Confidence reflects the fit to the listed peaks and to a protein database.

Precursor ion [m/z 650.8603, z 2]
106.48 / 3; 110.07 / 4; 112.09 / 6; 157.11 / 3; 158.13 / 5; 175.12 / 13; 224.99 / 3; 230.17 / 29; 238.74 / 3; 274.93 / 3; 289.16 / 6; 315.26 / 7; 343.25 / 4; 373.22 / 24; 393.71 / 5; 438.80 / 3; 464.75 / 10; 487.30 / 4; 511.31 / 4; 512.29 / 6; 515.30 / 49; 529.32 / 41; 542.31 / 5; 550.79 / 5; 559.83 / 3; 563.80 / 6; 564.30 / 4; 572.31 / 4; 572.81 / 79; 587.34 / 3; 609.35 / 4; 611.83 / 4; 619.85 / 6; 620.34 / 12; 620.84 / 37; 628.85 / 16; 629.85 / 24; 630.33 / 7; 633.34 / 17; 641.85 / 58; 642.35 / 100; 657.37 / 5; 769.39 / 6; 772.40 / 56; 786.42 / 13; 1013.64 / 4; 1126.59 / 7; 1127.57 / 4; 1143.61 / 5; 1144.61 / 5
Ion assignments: 175.12 is y1 | 373.22 is y3 | 529.32 is y4 | 786.42 is y7 | 393.71 is y7²⁺ | 343.25 is b1 | 515.30 is b3 | 657.37 is b5 | 772.40 is b6 | 464.75 is b7²⁺ | 563.80 is b9²⁺ | 157.11 is y1-H2O | 511.31 is y4-H2O | 512.29 is y4-NH3 | 769.39 is y7-NH3 | 315.26 is a1 | 641.85 is parent-H2O²⁺ | 642.35 is parent-NH3²⁺ | 112.09 is R-NH3 immonium | 230.17 is whole tag
Sequences that fit:
  (+229.16)-LGDAADRPTR | 99%
Modified residues: a TMT 6/10/11-plex tag on the N-terminus; Precursor mass error: -2.9 ppm; Matched intensity: 61%; Backbone bonds with an ion: 6 of 9; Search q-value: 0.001; Neutral mass: 1299.706 Da; Order not fixed by the main ion series: G2-D3, P8-T9

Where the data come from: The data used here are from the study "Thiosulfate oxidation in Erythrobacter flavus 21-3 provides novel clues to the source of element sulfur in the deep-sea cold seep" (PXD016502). The sample was taken from Qipengyuania flava. Sample conditions: strain: 21-3; genome: CP032228; material: cells; genotype: wild type; medium: 2216E marine broth in artificial seawater. Proteins were proteolysed with trypsin. Instrument used: Q Exactive Plus. Fragmentation used: HCD.